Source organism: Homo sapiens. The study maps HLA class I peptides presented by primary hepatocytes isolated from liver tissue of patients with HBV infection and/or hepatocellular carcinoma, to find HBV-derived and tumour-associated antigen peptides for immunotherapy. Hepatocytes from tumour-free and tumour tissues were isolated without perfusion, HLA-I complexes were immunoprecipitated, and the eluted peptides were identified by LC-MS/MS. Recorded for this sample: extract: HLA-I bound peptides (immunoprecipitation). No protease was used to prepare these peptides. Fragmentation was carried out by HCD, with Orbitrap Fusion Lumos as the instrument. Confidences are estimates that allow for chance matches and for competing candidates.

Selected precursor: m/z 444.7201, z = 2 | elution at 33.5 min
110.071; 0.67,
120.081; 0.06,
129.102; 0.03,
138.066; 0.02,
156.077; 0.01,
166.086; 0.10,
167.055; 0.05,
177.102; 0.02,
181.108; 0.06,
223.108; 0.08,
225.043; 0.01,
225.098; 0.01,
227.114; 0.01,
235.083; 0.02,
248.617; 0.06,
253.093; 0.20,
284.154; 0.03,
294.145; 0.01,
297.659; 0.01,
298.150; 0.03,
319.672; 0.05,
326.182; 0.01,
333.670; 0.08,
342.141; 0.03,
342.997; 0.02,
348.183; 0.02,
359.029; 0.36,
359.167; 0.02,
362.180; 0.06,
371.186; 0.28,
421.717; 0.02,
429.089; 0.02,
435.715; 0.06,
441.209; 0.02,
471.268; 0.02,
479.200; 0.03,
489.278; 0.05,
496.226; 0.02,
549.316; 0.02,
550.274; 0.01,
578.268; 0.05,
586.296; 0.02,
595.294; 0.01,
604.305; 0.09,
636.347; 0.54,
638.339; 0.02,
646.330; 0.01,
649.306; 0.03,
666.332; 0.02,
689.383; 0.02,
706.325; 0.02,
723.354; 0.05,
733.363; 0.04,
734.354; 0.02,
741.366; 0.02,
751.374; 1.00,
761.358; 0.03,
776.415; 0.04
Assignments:
  166.086 y1 +F
  223.108 y2 +G
  294.145 y3 +A
  549.316 y5 +RV
  636.347 y6 +S
  751.374 y7 +D
  253.093 b2 +HD
  496.226 b4 +SR
  248.617 b4^2
  595.294 b5 +V
  298.150 b5^2
  666.332 b6 +A
  333.670 b6^2
  723.354 b7 +G
  362.180 b7^2
  733.363 y7-H2O
  734.354 y7-NH3
  235.083 b2-H2O
  479.200 b4-NH3
  578.268 b5-NH3
  649.306 b6-NH3
  706.325 b7-NH3
  225.098 a2
  638.339 a6
  435.715 p-H2O^2
  359.167 internal-DSR
  110.071 imm. H
  120.081 imm. F
Peptide matches:
#1 HDSRVAGF | very high
Modified residues: none; Theoretical neutral mass: 887.4250 Da; Organism: Homo sapiens; Order taken from the database: none